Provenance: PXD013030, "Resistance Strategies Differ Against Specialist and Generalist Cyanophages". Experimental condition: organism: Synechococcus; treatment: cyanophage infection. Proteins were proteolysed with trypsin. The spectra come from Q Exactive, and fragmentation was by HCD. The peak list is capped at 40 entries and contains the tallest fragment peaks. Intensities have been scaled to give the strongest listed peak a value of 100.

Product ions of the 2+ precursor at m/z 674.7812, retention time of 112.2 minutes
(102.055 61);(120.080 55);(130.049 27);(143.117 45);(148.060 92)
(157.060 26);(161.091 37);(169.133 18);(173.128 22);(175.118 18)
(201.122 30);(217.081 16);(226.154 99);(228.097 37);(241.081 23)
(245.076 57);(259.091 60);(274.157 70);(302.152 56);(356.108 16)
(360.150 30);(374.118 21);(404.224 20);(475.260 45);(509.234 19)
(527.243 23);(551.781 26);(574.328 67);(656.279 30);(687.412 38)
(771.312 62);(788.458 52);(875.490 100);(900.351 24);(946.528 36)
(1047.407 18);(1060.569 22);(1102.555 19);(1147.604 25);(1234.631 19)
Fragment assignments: y1+ at 148.06, y10+ at 1047.41, b2+ at 302.15, y1-H2O+ at 130.05, y2-H2O+ at 259.09, y3-H2O+ at 374.12, a1+ at 143.12, a2+ at 274.16, internal PVGGSE at 527.24, immonium E at 102.06
Rank 1: (+57.02)-LMPVGGSEEDEE
Estimated probability: 20%
Close rivals: LM(+57.02)PVGGSEEDEE (prob. 15%)
The peaks do not settle the modification site.